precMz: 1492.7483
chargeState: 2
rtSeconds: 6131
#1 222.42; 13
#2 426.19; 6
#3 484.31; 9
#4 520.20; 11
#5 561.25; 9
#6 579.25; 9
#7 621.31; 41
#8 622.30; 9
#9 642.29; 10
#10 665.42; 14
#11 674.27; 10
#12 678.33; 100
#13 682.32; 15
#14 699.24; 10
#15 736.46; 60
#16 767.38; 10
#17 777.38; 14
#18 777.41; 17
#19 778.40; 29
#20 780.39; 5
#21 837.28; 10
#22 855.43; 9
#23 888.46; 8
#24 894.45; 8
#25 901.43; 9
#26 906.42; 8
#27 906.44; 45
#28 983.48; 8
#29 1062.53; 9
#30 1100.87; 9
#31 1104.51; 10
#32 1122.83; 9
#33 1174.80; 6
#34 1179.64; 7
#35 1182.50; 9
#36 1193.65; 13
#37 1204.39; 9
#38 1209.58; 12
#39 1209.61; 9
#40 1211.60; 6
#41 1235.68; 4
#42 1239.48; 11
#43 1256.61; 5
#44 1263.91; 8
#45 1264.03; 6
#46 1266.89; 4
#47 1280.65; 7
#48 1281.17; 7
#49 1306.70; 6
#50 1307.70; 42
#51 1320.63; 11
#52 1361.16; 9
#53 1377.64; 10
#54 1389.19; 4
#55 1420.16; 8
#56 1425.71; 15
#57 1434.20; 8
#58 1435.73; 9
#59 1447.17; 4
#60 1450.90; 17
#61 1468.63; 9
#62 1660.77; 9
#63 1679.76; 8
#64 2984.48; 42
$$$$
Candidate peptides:
  LPIIDIAPMDVGAPDQEFGVEVGPVC[Carbamidomethyl]FV (fairly confident, 90%)
Modifications: carbamidomethylation on C26
Share of listed intensity explained: 43%
Cleavages seen: 10 of 27
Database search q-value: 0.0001
Measured neutral mass: 2983.482 Da
Order not fixed by the main ion series: L1-I6, P8-G12, P14-E17, G19-V20, P24-V28
Labelled peaks: 678.33 y6+, 736.46 b7+, 906.44 y8+, 2984.48 prec+, 621.31 y5+, 665.42 b6+, 777.38 y7+, 520.20 DQEF internal, 1320.63 y12-H2O+, 1660.77 y15-H2O+, 1062.53 y10+, 1209.61 y11+, 1306.70 b13+, 1235.68 b12+

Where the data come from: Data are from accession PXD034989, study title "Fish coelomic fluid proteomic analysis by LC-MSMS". Proteins were cut into peptides with trypsin. What were the spectra measured on? timsTOF Pro.